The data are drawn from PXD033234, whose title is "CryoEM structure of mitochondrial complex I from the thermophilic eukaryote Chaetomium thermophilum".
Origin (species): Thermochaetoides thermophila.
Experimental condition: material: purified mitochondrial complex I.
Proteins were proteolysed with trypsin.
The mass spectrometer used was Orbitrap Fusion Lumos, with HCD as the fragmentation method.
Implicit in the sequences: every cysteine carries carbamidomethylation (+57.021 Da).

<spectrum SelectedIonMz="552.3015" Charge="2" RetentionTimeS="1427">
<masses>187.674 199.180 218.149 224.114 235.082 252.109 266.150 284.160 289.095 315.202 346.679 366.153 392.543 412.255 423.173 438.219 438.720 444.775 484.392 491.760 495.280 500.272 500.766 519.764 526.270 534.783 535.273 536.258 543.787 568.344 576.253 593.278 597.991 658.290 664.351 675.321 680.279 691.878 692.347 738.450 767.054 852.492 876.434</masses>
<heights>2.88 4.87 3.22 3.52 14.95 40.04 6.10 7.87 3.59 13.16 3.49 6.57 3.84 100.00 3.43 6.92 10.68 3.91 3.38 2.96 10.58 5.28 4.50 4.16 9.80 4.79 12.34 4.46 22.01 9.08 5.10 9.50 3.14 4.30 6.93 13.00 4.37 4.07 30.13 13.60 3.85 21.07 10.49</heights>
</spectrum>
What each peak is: y2 = 218.149, y3 = 315.202, y4 = 412.255, y6 = 568.344, y8 = 738.450, y9 = 852.492, y10 2+ = 495.280, b2 = 252.109, b3 = 366.153, b4 = 423.173, b5 = 536.258, b6 = 593.278, b7 = 692.347, b7 2+ = 346.679, b2-NH3 = 235.082, b6-NH3 = 576.253, b7-NH3 = 675.321, a2 = 224.114, a7 = 664.351, precursor-NH3 2+ = 543.787, internal-PPA = 266.150
Potential peptides:
1. NHNGLGVPPAK 0.99
PTMs: none | Molecular formula: C48H78N16O14 | Calculated mass: 1102.5883 Da | Bonds covered: 9 of 10 | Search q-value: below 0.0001 | Protein match: Fatty acid desaturase domain-containing protein (CTHT_0000240, G0RXS7) | Protein positions: 460-470 | Species: Chaetomium thermophilum | Precursor neutral mass: 1102.588 Da | Order not shown by the fragments: A10-K11